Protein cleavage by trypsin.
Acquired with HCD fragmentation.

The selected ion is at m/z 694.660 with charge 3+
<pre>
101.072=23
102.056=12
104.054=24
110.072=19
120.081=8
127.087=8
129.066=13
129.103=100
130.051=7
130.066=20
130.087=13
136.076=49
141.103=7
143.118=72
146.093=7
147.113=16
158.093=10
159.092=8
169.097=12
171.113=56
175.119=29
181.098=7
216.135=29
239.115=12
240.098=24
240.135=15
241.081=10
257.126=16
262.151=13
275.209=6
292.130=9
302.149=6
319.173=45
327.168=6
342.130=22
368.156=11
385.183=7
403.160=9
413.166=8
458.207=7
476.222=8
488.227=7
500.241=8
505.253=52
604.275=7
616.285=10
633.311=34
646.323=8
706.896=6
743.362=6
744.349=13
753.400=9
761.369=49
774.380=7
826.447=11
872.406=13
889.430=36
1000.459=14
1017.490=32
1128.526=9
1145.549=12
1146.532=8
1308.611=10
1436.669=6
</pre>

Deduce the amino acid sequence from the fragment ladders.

The precursor sits at m/z 694.660 with charge 3+, so the neutral mass is 2080.958 Da.

We read the y series from the C-terminus, starting from water plus a proton (19.018):
y1 175.119: +156.101 = R
y2 262.151: +87.032 = S
y3 319.173: +57.022 = G
y4 505.253: +186.080 = W
y5 633.311: +128.058 = Q
y6 761.369: +128.058 = Q
y7 889.430: +128.061 = Q
y8 1017.490: +128.060 = Q
y9 1145.549: +128.059 = Q
y10 1308.611: +163.062 = Y
y11 1436.669: +128.058 = Q
From the final y ion to the whole peptide (MH+): 645.30 = a gap that this step does not resolve

b series | from N-terminus | start H+ (1.007):
b2 171.113: +170.106 = a gap that fits A + V, or G + L/I (order open)
b? 646.323: +475.210 = a gap that this step does not resolve
b? 774.380: +128.057 = Q

That gives <170.106><475.210>QYQQQQQWGSR; these steps do not settle the rest.

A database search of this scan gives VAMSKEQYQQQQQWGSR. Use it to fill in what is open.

VA weighs 170.106, for the gap of 170.106.
MSKE weighs 475.210, for the gap of 475.210.
Whole peptide: calculated 2080.975 Da, measured 2080.958.

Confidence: fairly confident
Labelled peaks: 101.072 immonium Q, 102.056 immonium E, 104.054 immonium M, 136.076 immonium Y, 143.118 a2, 158.093 y1-NH3, 159.092 immonium W, 171.113 b2, 175.119 y1, 216.135 int(SK), 257.126 int(QQ), 262.151 y2, 292.130 int(QY), 319.173 y3, 385.183 int(QQQ), 476.222 int(MSKE), 488.227 y4-NH3, 500.241 y8-H2O²⁺, 505.253 y4, 616.285 y5-NH3, 633.311 y5, 646.323 b6, 743.362 y6-H2O, 744.349 y6-NH3, 761.369 y6, 774.380 b7, 872.406 y7-NH3, 889.430 y7, 1000.459 y8-NH3, 1017.490 y8, 1128.526 y9-NH3, 1145.549 y9, 1308.611 y10, 1436.669 y11